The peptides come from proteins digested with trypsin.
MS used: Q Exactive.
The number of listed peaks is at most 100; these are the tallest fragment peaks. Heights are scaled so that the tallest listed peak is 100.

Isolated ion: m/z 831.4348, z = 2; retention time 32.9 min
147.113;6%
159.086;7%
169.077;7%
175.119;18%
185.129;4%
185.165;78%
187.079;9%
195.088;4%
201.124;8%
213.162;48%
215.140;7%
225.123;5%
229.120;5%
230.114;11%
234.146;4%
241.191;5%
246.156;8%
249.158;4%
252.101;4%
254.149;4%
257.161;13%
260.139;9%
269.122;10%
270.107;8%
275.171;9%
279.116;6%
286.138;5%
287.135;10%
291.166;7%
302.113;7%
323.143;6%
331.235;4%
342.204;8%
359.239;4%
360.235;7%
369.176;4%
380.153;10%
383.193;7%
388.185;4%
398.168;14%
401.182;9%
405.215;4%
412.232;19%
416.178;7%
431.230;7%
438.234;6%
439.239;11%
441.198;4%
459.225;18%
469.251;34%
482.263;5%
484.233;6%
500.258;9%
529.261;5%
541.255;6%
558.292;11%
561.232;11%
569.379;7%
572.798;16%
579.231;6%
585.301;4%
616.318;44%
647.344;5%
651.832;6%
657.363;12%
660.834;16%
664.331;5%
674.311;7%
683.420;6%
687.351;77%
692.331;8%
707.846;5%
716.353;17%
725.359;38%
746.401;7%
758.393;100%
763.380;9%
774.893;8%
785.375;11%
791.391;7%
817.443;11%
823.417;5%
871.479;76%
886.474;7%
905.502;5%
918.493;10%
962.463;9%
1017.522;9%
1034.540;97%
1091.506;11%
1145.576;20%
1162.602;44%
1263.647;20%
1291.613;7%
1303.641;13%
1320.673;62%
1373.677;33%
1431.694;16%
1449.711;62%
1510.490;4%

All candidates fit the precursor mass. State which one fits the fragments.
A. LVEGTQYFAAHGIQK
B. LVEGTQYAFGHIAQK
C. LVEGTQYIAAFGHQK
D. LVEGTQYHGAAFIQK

Answer: C (LVEGTQYIAAFGHQK). b and y ions matched to peaks: 15 for A, 15 for B, 19 for C and 15 for D.

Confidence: confident
Ions assigned: y1 at 147.11, internal IA at 185.13, a2 at 185.17, internal GH at 195.09, internal VE-CO at 201.12, b2 at 213.16, internal VE at 229.12, internal TQ at 230.11, y2-H2O at 257.16, internal GTQ-H2O at 269.12, y2 at 275.17, internal VEG at 286.14, internal GTQ at 287.14, internal GHQ at 323.14, b3 at 342.20, internal QYI at 405.22, y3 at 412.23, internal EGTQ at 416.18, y4 at 469.25, b5-H2O at 482.26, y5 at 616.32, y12-H2O++ at 651.83, y12++ at 660.83, y6 at 687.35, y13-H2O++ at 716.35, y13++ at 725.36, y7 at 758.39, y14++ at 774.89, b7 at 791.39, y8 at 871.48, b8-H2O at 886.47, y9-NH3 at 1017.52, y9 at 1034.54, y10-NH3 at 1145.58, y10 at 1162.60, y11 at 1263.65, y12-NH3 at 1303.64, y12 at 1320.67, y13-H2O at 1431.69, y13 at 1449.71